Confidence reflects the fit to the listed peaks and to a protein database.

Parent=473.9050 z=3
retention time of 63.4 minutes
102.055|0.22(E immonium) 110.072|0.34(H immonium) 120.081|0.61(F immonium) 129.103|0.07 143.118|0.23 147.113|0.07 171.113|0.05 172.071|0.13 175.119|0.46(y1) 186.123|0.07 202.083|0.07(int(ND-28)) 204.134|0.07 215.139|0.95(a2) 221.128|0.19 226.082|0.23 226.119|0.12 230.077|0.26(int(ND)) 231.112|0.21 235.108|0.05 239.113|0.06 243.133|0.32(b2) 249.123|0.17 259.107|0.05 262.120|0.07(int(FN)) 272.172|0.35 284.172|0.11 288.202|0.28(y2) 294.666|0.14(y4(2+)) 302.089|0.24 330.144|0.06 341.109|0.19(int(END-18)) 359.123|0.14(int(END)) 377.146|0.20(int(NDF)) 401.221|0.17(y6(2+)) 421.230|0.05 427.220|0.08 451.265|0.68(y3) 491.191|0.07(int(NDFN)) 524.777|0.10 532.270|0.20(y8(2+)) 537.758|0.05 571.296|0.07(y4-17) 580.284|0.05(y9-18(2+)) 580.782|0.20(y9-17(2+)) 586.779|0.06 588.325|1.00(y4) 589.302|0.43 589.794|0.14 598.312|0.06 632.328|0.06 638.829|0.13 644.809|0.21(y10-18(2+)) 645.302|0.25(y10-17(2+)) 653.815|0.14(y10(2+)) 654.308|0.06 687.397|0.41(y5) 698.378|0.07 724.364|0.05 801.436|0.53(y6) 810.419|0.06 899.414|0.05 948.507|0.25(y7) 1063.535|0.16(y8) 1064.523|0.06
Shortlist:
1) IENDFNVHYLR 99%
PTMs: none; Calculated mass: 1418.6943 Da; Error: -0.8 ppm; Bond coverage: 10 of 10; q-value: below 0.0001; Order taken from the database: none

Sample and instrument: The sample was taken from Arabidopsis thaliana. Protease used: trypsin. Instrument used: Q Exactive HF. Fragmentation used: HCD.